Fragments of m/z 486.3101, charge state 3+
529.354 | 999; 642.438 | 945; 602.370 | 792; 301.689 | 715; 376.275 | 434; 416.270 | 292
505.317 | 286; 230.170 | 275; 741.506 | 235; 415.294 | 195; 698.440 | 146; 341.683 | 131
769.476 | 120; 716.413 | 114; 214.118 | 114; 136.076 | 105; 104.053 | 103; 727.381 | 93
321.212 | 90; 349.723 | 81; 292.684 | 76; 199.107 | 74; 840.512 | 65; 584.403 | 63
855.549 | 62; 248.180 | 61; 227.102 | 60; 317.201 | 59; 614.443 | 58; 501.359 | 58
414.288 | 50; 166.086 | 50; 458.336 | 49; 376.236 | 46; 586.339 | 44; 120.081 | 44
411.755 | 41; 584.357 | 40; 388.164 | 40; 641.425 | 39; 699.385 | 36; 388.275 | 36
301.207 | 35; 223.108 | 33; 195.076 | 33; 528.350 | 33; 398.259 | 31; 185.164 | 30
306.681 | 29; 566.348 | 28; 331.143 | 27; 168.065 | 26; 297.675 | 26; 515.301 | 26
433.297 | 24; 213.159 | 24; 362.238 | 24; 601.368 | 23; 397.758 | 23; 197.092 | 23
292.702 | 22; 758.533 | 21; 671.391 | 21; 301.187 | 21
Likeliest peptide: (tmt)-SVIIVNPEK(tmt) - 0.99
Monoisotopic mass: 1455.9067 Da
Precursor error: +1.2 ppm
Share of listed intensity explained: 73%
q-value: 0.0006
Species: Oceanidesulfovibrio marinus
Neutral mass: 1455.908 Da
Termini: one end was not made by the enzyme
Order not shown by the fragments: none
Fragment assignments: 185.16 (int(VI-CO)), 199.11 (int(PE-CO)), 213.16 (int(VI)), 214.12 (int(VN)), 227.10 (int(PE)), 230.17 (whole tag), 292.68 (y3-H2O²⁺), 301.69 (y3²⁺), 317.20 (b1), 376.28 (y1), 388.28 (a2), 398.26 (b2-H2O), 416.27 (b2), 501.36 (a3), 505.32 (y2), 529.35 (b3), 584.36 (y3-H2O), 602.37 (y3), 614.44 (a4), 642.44 (b4), 699.39 (y4-NH3), 716.41 (y4), 741.51 (b5), 855.55 (b6)

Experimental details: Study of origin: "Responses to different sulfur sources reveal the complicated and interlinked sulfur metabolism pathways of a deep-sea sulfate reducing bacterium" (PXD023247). Species: Oceanidesulfovibrio marinus. Sample details: run type: fraction series; strain: CS1; material: cells. Cleavage enzyme: trypsin. Fragmentation was carried out by HCD, with Q Exactive Plus as the instrument.